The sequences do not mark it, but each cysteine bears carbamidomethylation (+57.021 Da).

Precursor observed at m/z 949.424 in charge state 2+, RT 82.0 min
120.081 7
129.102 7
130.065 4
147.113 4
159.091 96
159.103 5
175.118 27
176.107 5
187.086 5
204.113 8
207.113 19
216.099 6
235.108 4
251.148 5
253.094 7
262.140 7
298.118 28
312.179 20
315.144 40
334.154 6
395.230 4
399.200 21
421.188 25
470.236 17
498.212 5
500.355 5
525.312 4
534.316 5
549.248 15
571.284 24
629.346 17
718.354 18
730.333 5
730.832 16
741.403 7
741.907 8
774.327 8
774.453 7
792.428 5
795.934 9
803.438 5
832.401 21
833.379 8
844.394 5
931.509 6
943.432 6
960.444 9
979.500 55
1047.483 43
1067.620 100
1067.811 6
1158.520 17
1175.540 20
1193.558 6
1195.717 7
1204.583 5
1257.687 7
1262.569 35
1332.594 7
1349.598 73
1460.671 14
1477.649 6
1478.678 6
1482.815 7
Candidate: SFWQSSQSQNFTAHDK (secure)
Intensity explained: 57%
Organism: Homo sapiens
Observed mass: 1896.833 Da
Residues the ladder does not order: S1-F2
Annotated peaks:
120.081 7 imm(F)
129.102 7 y1-18
130.065 4 ?
147.113 4 y1
159.091 96 imm(W)
159.103 5 ?
175.118 27 ?
176.107 5 ?
187.086 5 ?
204.113 8 ?
207.113 19 a2
216.099 6 QS internal
235.108 4 b2
251.148 5 ?
253.094 7 HD internal
262.140 7 y2
298.118 28 ?
312.179 20 ?
315.144 40 WQ internal
334.154 6 FW internal
395.230 4 ?
399.200 21 y3
421.188 25 b3
470.236 17 y4
498.212 5 ?
500.355 5 ?
525.312 4 ?
534.316 5 ?
549.248 15 b4
571.284 24 y5
629.346 17 ?
718.354 18 y6
730.333 5 y13-18^2
730.832 16 y13-17^2
741.403 7 ?
741.907 8 ?
774.327 8 ?
774.453 7 ?
792.428 5 ?
795.934 9 ?
803.438 5 ?
832.401 21 y7
833.379 8 ?
844.394 5 ?
931.509 6 ?
943.432 6 y8-17
960.444 9 y8
979.500 55 ?
1047.483 43 y9
1067.620 100 ?
1067.811 6 ?
1158.520 17 y10-17
1175.540 20 y10
1193.558 6 ?
1195.717 7 ?
1204.583 5 ?
1257.687 7 ?
1262.569 35 y11
1332.594 7 y12-17
1349.598 73 y12
1460.671 14 ?
1477.649 6 y13
1478.678 6 ?
1482.815 7 ?

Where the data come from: Origin (species): Homo sapiens. Conditions of this sample: run type: fraction series; strain: HEK293; material: cells; dose: 250 µg peptide; fraction: 06. Fragment ions were generated by HCD.